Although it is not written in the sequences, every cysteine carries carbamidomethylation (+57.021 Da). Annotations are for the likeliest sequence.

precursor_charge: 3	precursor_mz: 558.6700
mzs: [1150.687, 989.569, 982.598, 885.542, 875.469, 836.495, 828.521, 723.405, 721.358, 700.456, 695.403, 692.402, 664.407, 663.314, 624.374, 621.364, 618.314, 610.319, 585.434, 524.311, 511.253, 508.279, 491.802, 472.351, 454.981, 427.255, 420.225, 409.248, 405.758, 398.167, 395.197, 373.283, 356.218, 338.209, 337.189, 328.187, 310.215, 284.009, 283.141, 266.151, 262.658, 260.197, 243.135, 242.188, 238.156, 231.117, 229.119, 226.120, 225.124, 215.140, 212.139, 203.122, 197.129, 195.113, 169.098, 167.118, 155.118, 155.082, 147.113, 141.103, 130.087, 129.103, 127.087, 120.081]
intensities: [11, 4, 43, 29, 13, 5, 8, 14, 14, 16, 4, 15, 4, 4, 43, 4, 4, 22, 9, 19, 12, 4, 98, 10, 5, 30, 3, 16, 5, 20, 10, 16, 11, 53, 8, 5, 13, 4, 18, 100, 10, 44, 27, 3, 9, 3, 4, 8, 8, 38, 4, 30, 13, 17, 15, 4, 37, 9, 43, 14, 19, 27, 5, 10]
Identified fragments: 147.113 y1 +K, 260.197 y2 +L, 373.283 y3 +I, 472.351 y4 +V, 585.434 y5 +L, 700.456 y6 +D, 828.521 y7 +Q, 885.542 y8 +G, 982.598 y9 +P, 491.802 y9^2+, 1150.687 y11 +PA, 624.374 y12^2+ +P, 243.135 b2 +EL, 356.218 b3 +L, 427.255 b4 +A, 524.311 b5 +P, 621.364 b6 +P, 692.402 b7 +A, 129.103 y1-18, 130.087 y1-17, 242.188 y2-18, 405.758 y7-18^2+, 225.124 b2-18, 338.209 b3-18, 409.248 b4-18, 215.140 a2, 664.407 a7, 127.087 internal-PG-28, 141.103 internal-AP-28, 155.082 internal-PG, 167.118 internal-PP-28, 169.098 internal-AP, 195.113 internal-PP, 226.120 internal-APG, 229.119 internal-DL, 266.151 internal-APP, 283.141 internal-PGQ, 328.187 internal-DLV, 337.189 internal-APPA, 398.167 internal-PGQD, 420.225 internal-PPAPG, 511.253 internal-PGQDL, 610.319 internal-PGQDLV
What it could be:
1. ELLAPPAPGQDLVILK (prob. 0.99)
PTMs: none
Chemical formula: C78H132N18O22
Monoisotopic mass: 1672.9764 Da
Mass error: +7.0 ppm
Cleavages seen: 14 of 15
Observed mass: 1672.988 Da
Order taken from the database: E1-L2

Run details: Organism of origin: Homo sapiens. The method of fragmentation was HCD.